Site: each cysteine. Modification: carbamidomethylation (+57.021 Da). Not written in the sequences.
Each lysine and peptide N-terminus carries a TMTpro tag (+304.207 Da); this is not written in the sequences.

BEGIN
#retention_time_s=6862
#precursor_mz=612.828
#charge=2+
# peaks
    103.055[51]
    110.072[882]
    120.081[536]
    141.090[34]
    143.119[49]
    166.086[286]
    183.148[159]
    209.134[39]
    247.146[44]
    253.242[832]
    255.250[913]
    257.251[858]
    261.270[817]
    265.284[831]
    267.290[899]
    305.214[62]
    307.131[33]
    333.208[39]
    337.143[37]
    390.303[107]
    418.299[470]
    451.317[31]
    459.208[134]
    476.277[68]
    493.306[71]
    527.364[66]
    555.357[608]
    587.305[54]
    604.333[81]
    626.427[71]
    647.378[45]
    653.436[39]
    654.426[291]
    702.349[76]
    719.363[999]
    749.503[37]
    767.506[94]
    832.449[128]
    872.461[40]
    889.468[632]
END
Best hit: NGQDLGVAF, confident
Mods: only the fixed ones; Molecular formula: C48[13C]7H86N12[15N]2O17; Matched intensity: 25%; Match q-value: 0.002; Precursor neutral mass: 1223.641 Da; Peptide ends: one end was not made by the enzyme
Fragment ions: 166.09 (y1), 476.28 (b2), 604.33 (b3), 719.36 (b4), 832.45 (b5), 889.47 (b6), 587.31 (b3-17), 120.08 (immonium F), 305.21 (tag ion)

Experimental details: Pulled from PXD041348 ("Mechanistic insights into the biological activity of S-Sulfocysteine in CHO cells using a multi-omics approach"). The sample was obtained from Cricetulus griseus. Sample conditions: run type: fraction series; strain: CHO-K1 GS; material: cells; extract: tryptic peptides, high pH reversed-phase fraction; fraction: fraction 2. Proteins were cut into peptides with trypsin. Run on timsTOF Pro.